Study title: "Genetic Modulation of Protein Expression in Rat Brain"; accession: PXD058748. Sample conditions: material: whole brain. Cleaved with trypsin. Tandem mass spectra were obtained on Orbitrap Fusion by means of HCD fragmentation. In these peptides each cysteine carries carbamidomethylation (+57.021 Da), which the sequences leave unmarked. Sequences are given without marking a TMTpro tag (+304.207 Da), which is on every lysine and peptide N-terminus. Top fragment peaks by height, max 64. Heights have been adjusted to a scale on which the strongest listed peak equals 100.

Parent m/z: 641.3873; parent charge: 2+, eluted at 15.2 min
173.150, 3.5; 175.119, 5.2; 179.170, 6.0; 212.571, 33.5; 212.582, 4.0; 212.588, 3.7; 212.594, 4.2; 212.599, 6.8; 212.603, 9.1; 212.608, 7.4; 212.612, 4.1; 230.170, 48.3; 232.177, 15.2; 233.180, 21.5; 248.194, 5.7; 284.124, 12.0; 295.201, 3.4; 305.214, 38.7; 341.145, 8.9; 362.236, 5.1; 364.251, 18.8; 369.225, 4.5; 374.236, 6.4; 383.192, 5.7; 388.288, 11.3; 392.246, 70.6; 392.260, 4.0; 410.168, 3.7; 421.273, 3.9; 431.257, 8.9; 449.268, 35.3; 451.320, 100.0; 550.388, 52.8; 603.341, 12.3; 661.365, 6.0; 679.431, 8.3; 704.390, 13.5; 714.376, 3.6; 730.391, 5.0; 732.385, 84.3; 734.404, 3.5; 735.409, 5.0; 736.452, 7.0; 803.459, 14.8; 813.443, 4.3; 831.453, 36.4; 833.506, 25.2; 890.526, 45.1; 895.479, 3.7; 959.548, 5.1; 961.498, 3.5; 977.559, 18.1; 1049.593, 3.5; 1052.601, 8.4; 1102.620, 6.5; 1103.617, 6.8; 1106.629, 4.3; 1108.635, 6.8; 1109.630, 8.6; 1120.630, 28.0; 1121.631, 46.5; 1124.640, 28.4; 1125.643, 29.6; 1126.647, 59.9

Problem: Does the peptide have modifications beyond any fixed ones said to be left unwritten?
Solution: No modification to report.

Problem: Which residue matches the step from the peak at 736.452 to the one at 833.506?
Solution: With a residue mass of 97.053, proline (P) matches the gap of 97.054.

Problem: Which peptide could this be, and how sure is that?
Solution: SGPGEVK
Probability correct: 0.99

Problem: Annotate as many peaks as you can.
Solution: [(451.320, "y1"), (550.388, "y2"), (679.431, "y3"), (736.452, "y4"), (833.506, "y5"), (890.526, "y6"), (392.246, "b1"), (449.268, "b2"), (603.341, "b4"), (732.385, "b5"), (831.453, "b6"), (431.257, "b2-H2O"), (714.376, "b5-H2O"), (813.443, "b6-H2O"), (364.251, "a1"), (421.273, "a2"), (704.390, "a5"), (803.459, "a6"), (284.124, "int(PGE)"), (341.145, "int(GPGE)"), (383.192, "int(PGEV)"), (305.214, "cleaved tag")]

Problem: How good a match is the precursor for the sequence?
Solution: Calculated m/z: 641.3865; error: +1.2 ppm.

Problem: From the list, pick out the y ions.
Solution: y1, y2, y3, y4, y5 and y6.